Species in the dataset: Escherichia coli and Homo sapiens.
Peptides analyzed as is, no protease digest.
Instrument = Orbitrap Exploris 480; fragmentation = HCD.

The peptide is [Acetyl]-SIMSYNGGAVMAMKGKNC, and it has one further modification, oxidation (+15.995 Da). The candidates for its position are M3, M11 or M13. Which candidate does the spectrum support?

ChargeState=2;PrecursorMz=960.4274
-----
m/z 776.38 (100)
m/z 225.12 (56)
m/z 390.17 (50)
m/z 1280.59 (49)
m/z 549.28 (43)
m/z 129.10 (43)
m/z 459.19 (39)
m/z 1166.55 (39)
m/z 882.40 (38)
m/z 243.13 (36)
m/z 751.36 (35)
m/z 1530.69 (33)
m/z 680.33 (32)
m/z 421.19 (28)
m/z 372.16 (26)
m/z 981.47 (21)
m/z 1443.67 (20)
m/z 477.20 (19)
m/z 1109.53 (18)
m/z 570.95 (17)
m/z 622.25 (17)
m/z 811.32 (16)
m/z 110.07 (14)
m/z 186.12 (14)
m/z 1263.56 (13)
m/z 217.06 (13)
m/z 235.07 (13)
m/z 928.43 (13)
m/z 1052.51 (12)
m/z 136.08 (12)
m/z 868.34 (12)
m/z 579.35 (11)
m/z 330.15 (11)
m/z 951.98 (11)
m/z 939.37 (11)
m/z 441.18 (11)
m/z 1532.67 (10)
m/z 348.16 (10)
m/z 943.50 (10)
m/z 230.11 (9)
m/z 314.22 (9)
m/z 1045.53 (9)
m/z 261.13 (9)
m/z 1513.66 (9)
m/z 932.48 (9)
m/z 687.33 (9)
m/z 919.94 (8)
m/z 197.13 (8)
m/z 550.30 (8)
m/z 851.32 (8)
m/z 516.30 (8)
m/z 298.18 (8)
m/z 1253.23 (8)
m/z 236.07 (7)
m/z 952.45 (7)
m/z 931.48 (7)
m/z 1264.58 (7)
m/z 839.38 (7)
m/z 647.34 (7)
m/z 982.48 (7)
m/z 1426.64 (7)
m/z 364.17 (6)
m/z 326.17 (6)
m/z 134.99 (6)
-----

The observation of b3 at 390.17, y12 at 1166.55 and y13 at 1280.59 is consistent with M3 and inconsistent with M11. Judged by b3 at 390.17, y12 at 1166.55 and y13 at 1280.59, the fit is to M3 and not to M13. M3 is the site: [Acetyl]-SIM[Oxidation]SYNGGAVMAMKGKNC.

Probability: 0.99
Marked peaks: 236.07 y2; 364.17 y3; 421.19 y4; 549.28 y5; 680.33 y6; 751.36 y7; 882.40 y8; 981.47 y9; 1052.51 y10; 1109.53 y11; 1166.55 y12; 1280.59 y13; 1443.67 y14; 1530.69 y15; 243.13 b2; 390.17 b3; 477.20 b4; 811.32 b7; 868.34 b8; 1263.56 y13-NH3; 1426.64 y14-NH3; 1513.66 y15-NH3; 225.12 b2-H2O; 326.17 b3-CH4SO; 372.16 b3-H2O; 459.19 b4-H2O; 622.25 b5-H2O; 851.32 b8-NH3; 928.43 p-CH4SO²⁺; 186.12 internal KG; 217.06 internal M[Oxidation]S-H2O; 235.07 internal M[Oxidation]S; 261.13 internal IM[Oxidation]; 314.22 internal KGK; 330.15 internal IM[Oxidation]S-H2O; 348.16 internal IM[Oxidation]S; 136.08 Imm-Y